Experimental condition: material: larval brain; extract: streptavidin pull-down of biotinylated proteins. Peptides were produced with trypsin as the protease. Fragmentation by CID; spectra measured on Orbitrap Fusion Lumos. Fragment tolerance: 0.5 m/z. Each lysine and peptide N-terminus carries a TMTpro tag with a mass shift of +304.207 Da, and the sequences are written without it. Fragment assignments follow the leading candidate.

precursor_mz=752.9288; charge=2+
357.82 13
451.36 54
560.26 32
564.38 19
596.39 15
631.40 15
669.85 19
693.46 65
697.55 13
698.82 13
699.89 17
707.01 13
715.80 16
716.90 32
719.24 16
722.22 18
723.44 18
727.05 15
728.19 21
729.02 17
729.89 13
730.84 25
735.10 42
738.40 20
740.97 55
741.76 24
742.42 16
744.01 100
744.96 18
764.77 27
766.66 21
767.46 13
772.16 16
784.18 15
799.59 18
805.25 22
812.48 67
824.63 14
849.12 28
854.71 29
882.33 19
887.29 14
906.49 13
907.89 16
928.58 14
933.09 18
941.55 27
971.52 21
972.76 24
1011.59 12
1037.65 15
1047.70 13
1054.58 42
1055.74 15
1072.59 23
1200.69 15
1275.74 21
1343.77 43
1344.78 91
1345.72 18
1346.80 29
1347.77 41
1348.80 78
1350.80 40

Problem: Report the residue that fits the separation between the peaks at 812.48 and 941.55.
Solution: The match is glutamate (E): gap 129.07, residue mass 129.04.

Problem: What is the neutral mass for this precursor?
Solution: Computed: 1503.843 Da. Method: (m/z − 1.00728) × 2.

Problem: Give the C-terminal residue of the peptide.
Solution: Lysine (K).

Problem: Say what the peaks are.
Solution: y1 +K (451.36), y2 +I (564.38), y3 +E (693.46), y5 +YD (971.52), y6 +T (1072.59), b4 (697.55), b5 +D (812.48), b6 +E (941.55), b7 +I (1054.58), prec-H2O++ (744.01), b7 iso1 (1055.74)

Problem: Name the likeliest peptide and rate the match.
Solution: GATYDEIK (confidence 98%)

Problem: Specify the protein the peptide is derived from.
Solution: Glyceraldehyde-3-phosphate dehydrogenase 1 (Gapdh1, P07486), residues 249 to 256.

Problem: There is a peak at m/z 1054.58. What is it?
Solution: The ion b7 accounts for m/z 1054.58: the first 7 residues (GATYDEI), charge 1+.

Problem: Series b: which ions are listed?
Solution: b4, b5, b6 and b7.